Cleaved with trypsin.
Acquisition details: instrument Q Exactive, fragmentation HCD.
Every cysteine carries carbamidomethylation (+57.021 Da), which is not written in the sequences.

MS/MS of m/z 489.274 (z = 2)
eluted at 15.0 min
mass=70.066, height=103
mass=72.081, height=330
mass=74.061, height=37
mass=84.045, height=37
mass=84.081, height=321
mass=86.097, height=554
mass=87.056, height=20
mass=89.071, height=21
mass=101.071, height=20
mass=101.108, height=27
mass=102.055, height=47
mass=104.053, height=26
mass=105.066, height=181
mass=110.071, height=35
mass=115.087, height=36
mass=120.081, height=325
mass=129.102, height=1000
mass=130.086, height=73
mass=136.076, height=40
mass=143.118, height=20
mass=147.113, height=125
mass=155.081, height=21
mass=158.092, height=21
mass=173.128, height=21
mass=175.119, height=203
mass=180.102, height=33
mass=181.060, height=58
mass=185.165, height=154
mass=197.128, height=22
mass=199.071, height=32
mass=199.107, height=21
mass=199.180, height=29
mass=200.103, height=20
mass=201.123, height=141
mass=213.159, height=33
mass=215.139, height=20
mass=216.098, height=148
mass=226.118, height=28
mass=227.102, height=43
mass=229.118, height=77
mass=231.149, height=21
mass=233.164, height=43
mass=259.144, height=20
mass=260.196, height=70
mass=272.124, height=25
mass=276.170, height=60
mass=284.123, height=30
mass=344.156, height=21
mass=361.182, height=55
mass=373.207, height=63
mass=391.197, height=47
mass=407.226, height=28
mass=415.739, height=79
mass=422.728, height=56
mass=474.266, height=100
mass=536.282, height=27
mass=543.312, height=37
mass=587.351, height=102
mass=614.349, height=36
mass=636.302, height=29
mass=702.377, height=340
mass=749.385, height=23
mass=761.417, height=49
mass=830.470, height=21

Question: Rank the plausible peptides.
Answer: FKDIIADR (99%)

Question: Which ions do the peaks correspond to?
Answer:
84.081  K-NH3 immonium
86.097  L/I immonium
101.108  K immonium
120.081  F immonium
158.092  y1-NH3
175.119  y1
259.144  b2-NH3
276.170  b2
344.156  y3-NH3
361.182  y3
391.197  b3
407.226  y7-NH3 2+
415.739  y7 2+
474.266  y4
587.351  y5
702.377  y6
830.470  y7

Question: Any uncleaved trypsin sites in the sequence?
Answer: 1 left uncut: after K2.

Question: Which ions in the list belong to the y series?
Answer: y1, y3, y4, y5, y6 and y7.

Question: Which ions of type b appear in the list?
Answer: b2 and b3.

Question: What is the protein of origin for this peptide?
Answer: Aminotransferase class V (TEPIRE1_1470, F4LUX8, Tepidanaerobacter acetatoxydans), residues 149 to 156.